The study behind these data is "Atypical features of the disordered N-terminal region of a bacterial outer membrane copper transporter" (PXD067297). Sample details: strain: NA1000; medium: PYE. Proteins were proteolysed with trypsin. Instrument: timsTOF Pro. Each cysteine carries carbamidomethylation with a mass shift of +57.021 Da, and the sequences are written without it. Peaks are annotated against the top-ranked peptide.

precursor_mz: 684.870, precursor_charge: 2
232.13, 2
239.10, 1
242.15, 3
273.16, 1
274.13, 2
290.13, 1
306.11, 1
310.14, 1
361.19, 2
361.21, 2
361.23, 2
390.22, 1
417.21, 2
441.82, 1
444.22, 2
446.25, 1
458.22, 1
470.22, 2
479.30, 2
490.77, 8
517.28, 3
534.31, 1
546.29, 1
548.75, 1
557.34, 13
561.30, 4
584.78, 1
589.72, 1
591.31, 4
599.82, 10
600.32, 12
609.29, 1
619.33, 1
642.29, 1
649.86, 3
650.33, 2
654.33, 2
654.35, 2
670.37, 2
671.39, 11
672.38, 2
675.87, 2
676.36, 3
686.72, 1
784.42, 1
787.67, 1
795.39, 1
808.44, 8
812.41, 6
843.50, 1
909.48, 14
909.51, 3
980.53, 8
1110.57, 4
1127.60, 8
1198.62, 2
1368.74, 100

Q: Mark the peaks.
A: 242.15 [b3], 446.25 [y8-H2O++], 490.77 [y9++], 557.34 [y5], 561.30 [b6], 591.31 [y11-NH3++], 599.82 [y11++], 600.32 [y11++ isotope], 654.35 [y6-NH3], 671.39 [y6], 675.87 [p-H2O++], 676.36 [p-NH3++], 795.39 [b8-NH3], 808.44 [y7], 812.41 [b8], 909.48 [y8], 980.53 [y9], 1110.57 [y10-NH3], 1127.60 [y10], 1198.62 [y11], 1368.74 [p]

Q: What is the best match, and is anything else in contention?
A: AVAFATHNPTLAR
How sure: 0.99
Could also be: n/a

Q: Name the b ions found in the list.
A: b3, b6 and b8.

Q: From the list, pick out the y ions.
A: y5, y6, y7, y8, y9, y10 and y11.

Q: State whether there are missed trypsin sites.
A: No, none.